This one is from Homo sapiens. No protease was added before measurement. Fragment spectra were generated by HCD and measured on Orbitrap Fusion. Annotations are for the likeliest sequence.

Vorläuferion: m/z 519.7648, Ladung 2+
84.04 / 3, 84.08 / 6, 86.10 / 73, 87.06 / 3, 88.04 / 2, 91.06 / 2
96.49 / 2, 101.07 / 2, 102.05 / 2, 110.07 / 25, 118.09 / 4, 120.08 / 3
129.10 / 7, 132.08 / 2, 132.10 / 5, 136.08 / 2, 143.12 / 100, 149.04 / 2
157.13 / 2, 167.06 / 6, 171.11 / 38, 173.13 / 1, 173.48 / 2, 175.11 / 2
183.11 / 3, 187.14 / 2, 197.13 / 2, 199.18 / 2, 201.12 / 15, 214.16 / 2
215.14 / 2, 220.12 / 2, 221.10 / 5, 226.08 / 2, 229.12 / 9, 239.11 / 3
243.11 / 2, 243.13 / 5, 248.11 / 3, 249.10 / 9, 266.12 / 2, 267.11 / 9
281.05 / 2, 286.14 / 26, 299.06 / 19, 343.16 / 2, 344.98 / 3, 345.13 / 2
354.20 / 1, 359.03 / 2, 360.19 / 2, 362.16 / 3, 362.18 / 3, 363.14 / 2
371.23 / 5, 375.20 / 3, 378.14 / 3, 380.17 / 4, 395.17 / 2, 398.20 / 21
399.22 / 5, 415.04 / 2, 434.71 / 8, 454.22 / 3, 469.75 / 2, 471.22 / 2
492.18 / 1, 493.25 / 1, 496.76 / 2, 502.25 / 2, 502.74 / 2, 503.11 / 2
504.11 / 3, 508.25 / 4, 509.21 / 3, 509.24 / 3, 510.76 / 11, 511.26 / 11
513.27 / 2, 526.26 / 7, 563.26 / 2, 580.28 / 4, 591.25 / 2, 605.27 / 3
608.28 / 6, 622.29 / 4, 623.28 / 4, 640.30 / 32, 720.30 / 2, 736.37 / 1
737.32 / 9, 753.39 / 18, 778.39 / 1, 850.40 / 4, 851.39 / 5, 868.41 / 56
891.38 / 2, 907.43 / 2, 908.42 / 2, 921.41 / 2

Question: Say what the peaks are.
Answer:
- 132.10: y1 +L
- 398.20: y3 +HE
- 526.26: y4 +Q
- 640.30: y5 +N
- 753.39: y6 +L
- 868.41: y7 +D
- 434.71: y7 2+
- 171.11: b2 +GL
- 286.14: b3 +D
- 399.22: b4 +L
- 513.27: b5 +N
- 778.39: b7 +QH
- 907.43: b8 +E
- 454.22: b8 2+
- 243.13: y2-H2O
- 508.25: y4-H2O
- 509.24: y4-NH3
- 622.29: y5-H2O
- 623.28: y5-NH3
- 736.37: y6-NH3
- 850.40: y7-H2O
- 851.39: y7-NH3
- 143.12: a2
- 371.23: a4
- 510.76: parent-H2O 2+
- 511.26: parent-NH3 2+
- 201.12: internal LD-CO
- 229.12: internal LD
- 239.11: internal HE-CO
- 243.11: internal NQ
- 249.10: internal HE-H2O
- 266.12: internal QH
- 267.11: internal HE
- 343.16: internal DLN
- 380.17: internal NQH
- 395.17: internal QHE
- 471.22: internal DLNQ
- 493.25: internal LNQH
- 509.21: internal NQHE
- 84.04: immonium E-H2O
- 86.10: immonium L/I
- 87.06: immonium N
- 88.04: immonium D
- 101.07: immonium Q
- 102.05: immonium E
- 110.07: immonium H

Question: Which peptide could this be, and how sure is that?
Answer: GLDLNQHEL
Reliability: high